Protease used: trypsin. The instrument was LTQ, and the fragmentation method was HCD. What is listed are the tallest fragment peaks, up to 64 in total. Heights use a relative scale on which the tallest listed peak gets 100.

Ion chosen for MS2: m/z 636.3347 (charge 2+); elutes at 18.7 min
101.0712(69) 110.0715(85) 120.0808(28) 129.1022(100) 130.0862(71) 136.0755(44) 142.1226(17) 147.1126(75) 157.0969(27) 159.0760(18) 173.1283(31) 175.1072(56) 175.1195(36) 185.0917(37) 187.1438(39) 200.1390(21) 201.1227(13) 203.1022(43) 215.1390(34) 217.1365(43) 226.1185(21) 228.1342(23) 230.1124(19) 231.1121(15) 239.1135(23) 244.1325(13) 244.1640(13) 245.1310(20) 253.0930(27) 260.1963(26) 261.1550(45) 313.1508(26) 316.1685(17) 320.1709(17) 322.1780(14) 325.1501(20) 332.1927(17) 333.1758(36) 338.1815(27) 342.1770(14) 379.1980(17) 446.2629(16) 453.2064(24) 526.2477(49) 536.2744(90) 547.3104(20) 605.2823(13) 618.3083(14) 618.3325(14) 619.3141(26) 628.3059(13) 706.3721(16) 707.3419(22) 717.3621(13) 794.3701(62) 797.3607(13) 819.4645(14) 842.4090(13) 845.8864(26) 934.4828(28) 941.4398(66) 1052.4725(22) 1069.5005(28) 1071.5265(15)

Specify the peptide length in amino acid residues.
Peptide length = 12 residues.

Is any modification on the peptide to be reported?
No, none to report.

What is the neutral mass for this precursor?
Take the m/z, subtract 1.00728, multiply what remains by 2, and you get 1270.655 Da.

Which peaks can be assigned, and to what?
y1 147.11, y2 261.16, y3 332.19, y7 706.37, y9 934.48, y10^2+ 536.27, b2 201.12, b3 338.18, b4 453.21, y1-18 129.10, y1-17 130.09, b3-18 320.17, a2 173.13, H immonium 110.07

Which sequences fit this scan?
SLHDLSSSIANK, probability 99%

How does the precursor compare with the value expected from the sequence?
The error is +2.4 ppm relative to the theoretical m/z of 636.3331.

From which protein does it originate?
3'(2'),5'-bisphosphate nucleotidase 1 (SAL1, Q42546), residues 236 to 247 (not unique: other genes encoding it, 2).